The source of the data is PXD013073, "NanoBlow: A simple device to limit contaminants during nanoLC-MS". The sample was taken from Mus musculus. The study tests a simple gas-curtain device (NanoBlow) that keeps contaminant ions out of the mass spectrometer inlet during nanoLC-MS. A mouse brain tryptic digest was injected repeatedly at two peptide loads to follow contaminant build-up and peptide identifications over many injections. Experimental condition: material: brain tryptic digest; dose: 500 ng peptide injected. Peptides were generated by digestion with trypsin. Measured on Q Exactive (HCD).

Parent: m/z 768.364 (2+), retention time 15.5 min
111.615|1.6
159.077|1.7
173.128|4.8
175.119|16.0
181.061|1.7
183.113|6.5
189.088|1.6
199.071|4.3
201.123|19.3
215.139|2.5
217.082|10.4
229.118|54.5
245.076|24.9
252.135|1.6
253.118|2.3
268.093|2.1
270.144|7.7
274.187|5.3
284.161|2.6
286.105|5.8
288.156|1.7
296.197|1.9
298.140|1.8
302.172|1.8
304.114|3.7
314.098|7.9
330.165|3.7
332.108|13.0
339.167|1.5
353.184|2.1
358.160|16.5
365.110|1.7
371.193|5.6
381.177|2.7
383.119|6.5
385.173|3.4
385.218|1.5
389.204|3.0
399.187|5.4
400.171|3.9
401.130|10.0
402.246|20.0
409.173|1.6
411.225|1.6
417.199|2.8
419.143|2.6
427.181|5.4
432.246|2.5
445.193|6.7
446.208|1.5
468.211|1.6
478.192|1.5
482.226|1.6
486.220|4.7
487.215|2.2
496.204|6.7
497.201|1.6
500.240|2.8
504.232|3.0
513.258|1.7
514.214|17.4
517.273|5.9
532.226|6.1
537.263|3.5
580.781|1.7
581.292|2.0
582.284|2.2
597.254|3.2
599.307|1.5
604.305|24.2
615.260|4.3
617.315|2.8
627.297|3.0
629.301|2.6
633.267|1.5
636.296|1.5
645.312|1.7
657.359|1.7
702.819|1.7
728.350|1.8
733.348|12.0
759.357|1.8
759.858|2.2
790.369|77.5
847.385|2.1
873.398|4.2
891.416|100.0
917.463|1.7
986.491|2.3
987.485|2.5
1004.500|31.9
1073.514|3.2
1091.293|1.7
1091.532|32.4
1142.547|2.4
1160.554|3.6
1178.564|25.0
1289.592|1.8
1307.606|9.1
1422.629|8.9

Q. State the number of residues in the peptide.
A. 14 residues in total.

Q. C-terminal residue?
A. R, that is, arginine.

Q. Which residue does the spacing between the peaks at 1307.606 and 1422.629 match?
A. The spacing comes out at 115.023. That corresponds to aspartate (D), residue mass 115.027.

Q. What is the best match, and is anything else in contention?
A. {"IDESSLTGESDQVR": 0.99}

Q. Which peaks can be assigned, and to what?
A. 175.119 is y1 | 274.187 is y2 | 402.246 is y3 | 517.273 is y4 | 604.305 is y5 | 733.348 is y6 | 790.369 is y7 | 891.416 is y8 | 446.208 is y8²⁺ | 1004.500 is y9 | 1091.532 is y10 | 1178.564 is y11 | 1307.606 is y12 | 1422.629 is y13 | 229.118 is b2 | 358.160 is b3 | 445.193 is b4 | 532.226 is b5 | 645.312 is b6 | 385.218 is y3-NH3 | 873.398 is y8-H2O | 986.491 is y9-H2O | 1073.514 is y10-H2O | 537.263 is y10-H2O²⁺ | 1160.554 is y11-H2O | 580.781 is y11-H2O²⁺ | 1289.592 is y12-H2O | 702.819 is y13-H2O²⁺ | 427.181 is b4-H2O | 514.214 is b5-H2O | 627.297 is b6-H2O | 728.350 is b7-H2O | 201.123 is a2 | 330.165 is a3 | 417.199 is a4 | 504.232 is a5 | 617.315 is a6 | 759.357 is parent-H2O²⁺ | 159.077 is TG internal | 189.088 is ES-CO internal | 199.071 is ES-H2O internal | 215.139 is LT internal | 217.082 is ES internal | 245.076 is DE internal | 270.144 is SSL-H2O internal | 284.161 is SLT-H2O internal | 286.105 is ESS-H2O internal | 288.156 is SSL internal | 302.172 is SLT internal | 304.114 is ESS internal | 314.098 is DES-H2O internal | 332.108 is DES internal | 389.204 is SSLT internal | 419.143 is DESS internal | 759.858 is parent-H2O²⁺ M+1

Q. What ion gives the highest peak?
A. The peak at m/z 891.416 is y8: the last 8 residues (TGESDQVR), charge 1+.

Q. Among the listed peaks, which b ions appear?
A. b2, b3, b4, b5 and b6.